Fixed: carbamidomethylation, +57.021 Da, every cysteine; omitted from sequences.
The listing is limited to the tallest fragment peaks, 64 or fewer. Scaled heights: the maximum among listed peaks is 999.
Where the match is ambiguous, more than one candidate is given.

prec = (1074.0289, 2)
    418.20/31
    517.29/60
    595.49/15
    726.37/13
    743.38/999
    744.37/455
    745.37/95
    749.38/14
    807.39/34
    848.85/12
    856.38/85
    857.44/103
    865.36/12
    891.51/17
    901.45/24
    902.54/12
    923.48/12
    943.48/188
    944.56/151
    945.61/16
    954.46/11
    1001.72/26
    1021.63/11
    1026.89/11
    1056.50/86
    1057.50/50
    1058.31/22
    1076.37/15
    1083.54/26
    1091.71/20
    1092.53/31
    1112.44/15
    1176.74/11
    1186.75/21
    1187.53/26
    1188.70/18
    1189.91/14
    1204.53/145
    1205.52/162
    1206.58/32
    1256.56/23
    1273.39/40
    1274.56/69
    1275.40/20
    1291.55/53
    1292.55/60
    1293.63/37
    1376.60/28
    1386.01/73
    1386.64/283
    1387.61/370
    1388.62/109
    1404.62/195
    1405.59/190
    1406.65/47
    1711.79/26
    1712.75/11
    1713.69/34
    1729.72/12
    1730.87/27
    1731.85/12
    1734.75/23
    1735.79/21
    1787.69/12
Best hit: LAEVTEEEW[Trp->Kynurenin]LSIPEVGDAR
How sure: 40%
Fragment matches:
    418.20/31 (y4)
    517.29/60 (y5)
    595.49/15 (?)
    726.37/13 (?)
    743.38/999 (y7)
    744.37/455 (y7 iso1)
    745.37/95 (?)
    749.38/14 (?)
    807.39/34 (?)
    848.85/12 (?)
    856.38/85 (y8)
    857.44/103 (?)
    865.36/12 (?)
    891.51/17 (?)
    901.45/24 (b8)
    902.54/12 (b8 iso1)
    923.48/12 (?)
    943.48/188 (y9)
    944.56/151 (?)
    945.61/16 (?)
    954.46/11 (?)
    1001.72/26 (?)
    1021.63/11 (?)
    1026.89/11 (?)
    1056.50/86 (y10)
    1057.50/50 (y10 iso1)
    1058.31/22 (?)
    1076.37/15 (?)
    1083.54/26 (?)
    1091.71/20 (?)
    1092.53/31 (?)
    1112.44/15 (?)
    1176.74/11 (?)
    1186.75/21 (?)
    1187.53/26 (b10-NH3)
    1188.70/18 (b10-NH3 iso1)
    1189.91/14 (?)
    1204.53/145 (b10)
    1205.52/162 (?)
    1206.58/32 (?)
    1256.56/23 (?)
    1273.39/40 (?)
    1274.56/69 (b11-NH3)
    1275.40/20 (b11-NH3 iso1)
    1291.55/53 (b11)
    1292.55/60 (?)
    1293.63/37 (?)
    1376.60/28 (a12)
    1386.01/73 (?)
    1386.64/283 (b12-H2O)
    1387.61/370 (b12-NH3)
    1388.62/109 (b12-NH3 iso1)
    1404.62/195 (b12)
    1405.59/190 (b12 iso1)
    1406.65/47 (?)
    1711.79/26 (b15-H2O)
    1712.75/11 (?)
    1713.69/34 (?)
    1729.72/12 (?)
    1730.87/27 (?)
    1731.85/12 (?)
    1734.75/23 (y15)
    1735.79/21 (y15 iso1)
    1787.69/12 (?)

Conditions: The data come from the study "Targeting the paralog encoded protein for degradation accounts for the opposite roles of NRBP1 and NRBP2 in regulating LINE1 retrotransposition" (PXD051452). Sample: Homo sapiens. Conditions of this sample: strain: MCF-7; material: cells; extract: immunoprecipitate, in-gel trypsin digest. Digestion of the proteins employed trypsin. Low-resolution MS/MS; allow 0.5 m/z on fragment masses.